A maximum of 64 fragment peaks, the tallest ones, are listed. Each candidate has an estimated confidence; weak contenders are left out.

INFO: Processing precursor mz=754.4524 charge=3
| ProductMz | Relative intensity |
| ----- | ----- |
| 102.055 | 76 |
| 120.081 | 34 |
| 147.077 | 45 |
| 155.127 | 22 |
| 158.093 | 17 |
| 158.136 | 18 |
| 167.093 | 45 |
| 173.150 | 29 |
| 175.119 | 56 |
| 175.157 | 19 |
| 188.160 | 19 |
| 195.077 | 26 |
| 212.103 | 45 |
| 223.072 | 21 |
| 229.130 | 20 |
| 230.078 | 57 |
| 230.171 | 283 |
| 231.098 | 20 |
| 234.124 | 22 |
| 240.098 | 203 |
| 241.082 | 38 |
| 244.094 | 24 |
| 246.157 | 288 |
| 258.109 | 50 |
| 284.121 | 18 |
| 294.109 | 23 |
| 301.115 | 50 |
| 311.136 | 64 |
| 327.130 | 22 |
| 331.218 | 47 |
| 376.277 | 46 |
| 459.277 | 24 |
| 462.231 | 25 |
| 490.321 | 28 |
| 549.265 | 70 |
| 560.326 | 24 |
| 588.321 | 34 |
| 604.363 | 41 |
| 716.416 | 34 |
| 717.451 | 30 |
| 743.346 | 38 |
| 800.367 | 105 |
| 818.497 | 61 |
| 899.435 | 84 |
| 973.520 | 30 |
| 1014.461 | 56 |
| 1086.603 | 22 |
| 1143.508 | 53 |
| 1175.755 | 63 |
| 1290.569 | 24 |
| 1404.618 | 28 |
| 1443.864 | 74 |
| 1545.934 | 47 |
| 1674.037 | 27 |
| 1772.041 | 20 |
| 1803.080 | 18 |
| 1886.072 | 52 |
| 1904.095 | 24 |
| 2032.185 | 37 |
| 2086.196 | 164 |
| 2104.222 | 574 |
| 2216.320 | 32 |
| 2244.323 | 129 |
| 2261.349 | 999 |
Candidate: TQEK(tmt)EQIK(tmt)TLNNK(tmt)
How sure: 90%
Mods: a TMT 6/10/11-plex tag on K4, a TMT 6/10/11-plex tag on K8 and a TMT 6/10/11-plex tag on K13; Share of listed intensity explained: 40%; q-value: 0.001; Neutral mass: 2260.335 Da; Order not shown by the fragments: T1-K4, E5-Q6
Ion assignments:
m/z 2261.35: precursor
m/z 230.17: whole tag
m/z 102.06: imm(E)
m/z 1443.86: b(8)
m/z 1175.76: y(6)
m/z 818.50: y(5)
m/z 1886.07: b(12)
m/z 1545.93: y(9)
m/z 376.28: y(1)
m/z 212.10: b(2)-18
m/z 604.36: y(3)
m/z 716.42: b(4)
m/z 717.45: y(4)
m/z 973.52: b(6)
m/z 490.32: y(2)
m/z 1086.60: b(7)
m/z 1772.04: b(11)

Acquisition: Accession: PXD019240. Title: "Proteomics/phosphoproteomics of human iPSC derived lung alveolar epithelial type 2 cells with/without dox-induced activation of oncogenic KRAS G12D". Species: Homo sapiens. Conditions of this sample: strain: iPSC line with NKX2-1 GFP and SFTPC tdTomato reporters; material: iPSC-derived alveolar epithelial type 2 cells; genotype: doxycycline-inducible KRAS G12D in AAVS1; extract: whole proteome; tmt mix: doxycycline vs vehicle. The digestion used trypsin. Data were collected on Q Exactive HF-X. Note that fragments of known charge are reported as if singly charged.